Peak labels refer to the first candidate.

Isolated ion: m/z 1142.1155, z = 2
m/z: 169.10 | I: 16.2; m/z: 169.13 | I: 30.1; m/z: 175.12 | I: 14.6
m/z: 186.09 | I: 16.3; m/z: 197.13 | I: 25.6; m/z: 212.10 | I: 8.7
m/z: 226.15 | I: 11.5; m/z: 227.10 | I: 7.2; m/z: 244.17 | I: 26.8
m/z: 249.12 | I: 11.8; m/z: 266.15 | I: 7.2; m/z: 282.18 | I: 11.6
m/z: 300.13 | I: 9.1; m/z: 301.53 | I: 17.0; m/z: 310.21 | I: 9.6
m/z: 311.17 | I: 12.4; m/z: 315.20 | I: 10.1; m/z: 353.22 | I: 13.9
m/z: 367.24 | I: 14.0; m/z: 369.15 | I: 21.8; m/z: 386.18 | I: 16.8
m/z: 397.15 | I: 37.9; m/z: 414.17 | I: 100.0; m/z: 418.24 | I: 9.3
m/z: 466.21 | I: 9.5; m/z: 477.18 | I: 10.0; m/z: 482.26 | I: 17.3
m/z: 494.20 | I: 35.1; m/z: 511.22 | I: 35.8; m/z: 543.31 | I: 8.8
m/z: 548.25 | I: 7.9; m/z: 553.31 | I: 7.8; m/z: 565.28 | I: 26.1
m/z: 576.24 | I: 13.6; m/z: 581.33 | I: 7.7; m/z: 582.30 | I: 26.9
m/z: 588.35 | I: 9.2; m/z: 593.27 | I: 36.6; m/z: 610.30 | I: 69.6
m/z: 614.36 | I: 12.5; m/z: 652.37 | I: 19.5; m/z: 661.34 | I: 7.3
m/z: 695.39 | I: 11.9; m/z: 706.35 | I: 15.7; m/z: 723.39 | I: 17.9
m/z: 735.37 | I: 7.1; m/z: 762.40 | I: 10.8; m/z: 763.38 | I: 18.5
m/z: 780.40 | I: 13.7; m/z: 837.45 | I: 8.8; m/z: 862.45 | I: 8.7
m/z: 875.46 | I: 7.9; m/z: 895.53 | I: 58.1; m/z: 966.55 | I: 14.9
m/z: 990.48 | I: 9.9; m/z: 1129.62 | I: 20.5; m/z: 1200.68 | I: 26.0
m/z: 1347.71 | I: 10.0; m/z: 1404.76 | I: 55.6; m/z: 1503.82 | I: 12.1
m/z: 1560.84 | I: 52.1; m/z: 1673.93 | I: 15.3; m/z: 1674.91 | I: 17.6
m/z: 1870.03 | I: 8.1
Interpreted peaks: int AP 169.10; int PV-CO 169.13; b2 186.09; int PV 197.13; int NP 212.10; y2-H2O 226.15; y2 244.17; int PAI 282.18; b3 300.13; int PVI 310.21; int NPV 311.17; y3 315.20; int APAI 353.22; int PVIG 367.24; a4 386.18; b4-NH3 397.15; b4 414.17; b5-NH3 494.20; b5 511.22; y5 543.31; int PAIAEV 581.33; a6 582.30; b6-NH3 593.27; b6 610.30; y6 614.36; a7 695.39; b7-NH3 706.35; b7 723.39; b8-H2O 762.40; b8-NH3 763.38; b8 780.40; b9-NH3 862.45; y9 895.53; y10 966.55; y11 1129.62; y12 1200.68; y13 1347.71; y14 1404.76; y15 1503.82; y16 1560.84; y17 1673.93; y19 1870.03
First choice: [+57.0215]-AGNNPVIGVGFAYAPAIAEVAPK (weak)
Observed mass: 2282.216 Da

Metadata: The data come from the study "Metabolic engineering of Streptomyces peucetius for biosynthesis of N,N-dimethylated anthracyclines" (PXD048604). The biological source of the sample is Streptomyces peucetius subsp. caesius. The enzyme used for digestion was trypsin. Which instrument and fragmentation? Q Exactive HF and HCD.